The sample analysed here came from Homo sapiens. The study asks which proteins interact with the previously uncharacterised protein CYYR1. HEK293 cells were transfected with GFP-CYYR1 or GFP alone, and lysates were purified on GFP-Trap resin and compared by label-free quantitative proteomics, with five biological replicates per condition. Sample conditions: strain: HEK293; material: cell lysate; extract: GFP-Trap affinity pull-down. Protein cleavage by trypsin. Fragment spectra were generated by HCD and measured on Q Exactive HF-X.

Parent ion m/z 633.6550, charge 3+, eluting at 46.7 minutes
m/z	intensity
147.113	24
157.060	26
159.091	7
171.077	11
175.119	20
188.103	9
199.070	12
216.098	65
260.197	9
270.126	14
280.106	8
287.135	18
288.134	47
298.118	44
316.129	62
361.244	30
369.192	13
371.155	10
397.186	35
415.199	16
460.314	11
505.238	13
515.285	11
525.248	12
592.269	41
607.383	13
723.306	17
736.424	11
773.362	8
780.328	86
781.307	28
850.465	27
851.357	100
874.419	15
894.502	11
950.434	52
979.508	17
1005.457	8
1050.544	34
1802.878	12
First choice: SERPPTILMTEEPSSPK (prob. 0.90)
Mods: none
Matched intensity: 9%
Bonds covered: 5 of 16
Taxon: Homo sapiens
Measured neutral mass: 1897.943 Da
Stretches of unproven order: S1-L8, P13-P16
Peak labels:
  147.11 y1
  874.42 y8
  199.07 b2-18
  515.29 y5
  894.50 b8
  773.36 y7
  1005.46 y9
Further peaks fit a co-eluting peptide: TNAENEFVTIK [z=2] - b2 216.10, y2 260.20, b3 287.14, y3 361.24, y4 460.31, y5 607.38, y6 736.42, y7 850.47, y8 979.51, y9 1050.54